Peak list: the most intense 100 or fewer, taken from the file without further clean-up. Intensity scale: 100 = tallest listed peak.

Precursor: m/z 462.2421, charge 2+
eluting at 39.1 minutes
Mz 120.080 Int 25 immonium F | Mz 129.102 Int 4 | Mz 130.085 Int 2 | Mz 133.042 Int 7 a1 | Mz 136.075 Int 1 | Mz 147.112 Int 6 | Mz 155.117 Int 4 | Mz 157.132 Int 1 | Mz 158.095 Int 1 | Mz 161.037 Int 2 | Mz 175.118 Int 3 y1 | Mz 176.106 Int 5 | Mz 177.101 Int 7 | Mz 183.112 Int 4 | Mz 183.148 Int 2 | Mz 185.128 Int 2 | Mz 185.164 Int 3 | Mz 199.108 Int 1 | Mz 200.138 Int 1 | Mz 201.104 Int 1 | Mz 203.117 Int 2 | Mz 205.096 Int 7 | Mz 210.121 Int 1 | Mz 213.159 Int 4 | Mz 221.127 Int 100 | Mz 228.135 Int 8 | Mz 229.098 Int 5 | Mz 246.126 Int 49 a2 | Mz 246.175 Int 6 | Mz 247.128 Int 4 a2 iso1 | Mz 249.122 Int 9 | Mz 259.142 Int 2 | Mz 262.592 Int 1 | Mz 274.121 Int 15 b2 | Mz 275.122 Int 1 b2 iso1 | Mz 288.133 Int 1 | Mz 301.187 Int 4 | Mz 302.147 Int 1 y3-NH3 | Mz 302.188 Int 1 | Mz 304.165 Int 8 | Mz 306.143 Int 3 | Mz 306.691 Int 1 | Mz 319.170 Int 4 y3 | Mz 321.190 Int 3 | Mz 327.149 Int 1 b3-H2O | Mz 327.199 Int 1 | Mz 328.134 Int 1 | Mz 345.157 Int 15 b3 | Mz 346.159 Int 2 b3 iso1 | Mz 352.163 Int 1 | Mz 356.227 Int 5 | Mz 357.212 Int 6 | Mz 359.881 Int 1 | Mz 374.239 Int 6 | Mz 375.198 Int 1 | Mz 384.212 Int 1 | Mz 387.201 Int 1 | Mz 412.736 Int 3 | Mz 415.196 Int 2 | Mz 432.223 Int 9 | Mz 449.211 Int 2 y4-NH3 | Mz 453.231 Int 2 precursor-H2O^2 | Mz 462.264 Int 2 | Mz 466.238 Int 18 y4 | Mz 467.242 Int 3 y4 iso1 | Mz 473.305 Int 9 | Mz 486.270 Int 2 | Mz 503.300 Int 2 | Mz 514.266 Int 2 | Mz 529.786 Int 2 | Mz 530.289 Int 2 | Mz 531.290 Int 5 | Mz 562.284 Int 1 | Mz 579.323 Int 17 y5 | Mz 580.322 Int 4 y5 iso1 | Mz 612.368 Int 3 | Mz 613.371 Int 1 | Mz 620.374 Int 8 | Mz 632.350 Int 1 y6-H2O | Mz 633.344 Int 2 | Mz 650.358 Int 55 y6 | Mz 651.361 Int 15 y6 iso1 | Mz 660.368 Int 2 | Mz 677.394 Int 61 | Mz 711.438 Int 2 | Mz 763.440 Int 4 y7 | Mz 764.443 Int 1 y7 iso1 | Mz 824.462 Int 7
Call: C(cam)LAIFGSR [0.99]
PTMs: carbamidomethylation on C1
Mass error: +0.2 ppm
Bonds covered: 6 of 7
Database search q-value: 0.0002
From protein: Proteasome component Ecm29 N-terminal domain-containing protein (ecps-1, Q18983)
Protein's organism: Caenorhabditis elegans
Measured neutral mass: 922.470 Da
Stretches of unproven order: G6-S7

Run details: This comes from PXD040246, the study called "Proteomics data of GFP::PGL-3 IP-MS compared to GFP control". Sampled organism(s): Caenorhabditis elegans. Recorded for this sample: material: embryos; treatment: heat stress (26 °C); extract: GFP-Trap immunoprecipitation. Digestion of the proteins employed trypsin. The peptide ions were fragmented by HCD; the mass spectrometer was Orbitrap Exploris 480.